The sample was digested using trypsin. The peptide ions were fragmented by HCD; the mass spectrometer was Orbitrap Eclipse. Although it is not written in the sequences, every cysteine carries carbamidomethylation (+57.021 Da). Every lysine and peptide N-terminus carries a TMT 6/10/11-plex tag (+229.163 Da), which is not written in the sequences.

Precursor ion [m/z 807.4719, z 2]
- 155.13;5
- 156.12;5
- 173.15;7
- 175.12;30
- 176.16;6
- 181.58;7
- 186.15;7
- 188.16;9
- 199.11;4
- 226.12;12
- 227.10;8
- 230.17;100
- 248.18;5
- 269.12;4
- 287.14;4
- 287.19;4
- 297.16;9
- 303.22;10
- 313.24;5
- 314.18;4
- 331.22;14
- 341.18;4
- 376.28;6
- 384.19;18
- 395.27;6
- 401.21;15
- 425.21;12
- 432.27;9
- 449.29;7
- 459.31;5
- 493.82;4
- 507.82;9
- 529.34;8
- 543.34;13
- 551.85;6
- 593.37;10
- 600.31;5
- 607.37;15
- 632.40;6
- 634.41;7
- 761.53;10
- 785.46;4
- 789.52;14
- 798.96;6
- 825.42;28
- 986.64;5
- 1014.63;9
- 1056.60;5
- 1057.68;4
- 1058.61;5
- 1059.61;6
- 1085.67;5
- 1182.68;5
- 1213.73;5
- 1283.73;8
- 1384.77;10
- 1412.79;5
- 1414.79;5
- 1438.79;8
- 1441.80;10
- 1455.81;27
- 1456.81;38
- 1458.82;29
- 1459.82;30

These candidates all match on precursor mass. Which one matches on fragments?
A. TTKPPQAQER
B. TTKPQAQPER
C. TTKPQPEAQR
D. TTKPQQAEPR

It's B: TTKPQAQPER. Totals of matched b and y ions: 7 for A, 15 for B, 10 for C and 13 for D.

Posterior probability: 0.99
Matched peaks: 175.12 (y1), 230.17 (whole tag), 287.14 (y2-NH3), 297.16 (PQA internal), 303.22 (a1), 331.22 (b1), 384.19 (y3-NH3), 401.21 (y3), 425.21 (PQAQ internal), 432.27 (b2), 507.82 (b5^2), 543.34 (b6^2), 600.31 (y5), 607.37 (b7^2), 761.53 (a3), 789.52 (b3), 798.96 (parent-NH3^2), 825.42 (y7), 986.64 (a5), 1014.63 (b5), 1057.68 (a6), 1085.67 (b6), 1182.68 (y8), 1213.73 (b7), 1283.73 (y9)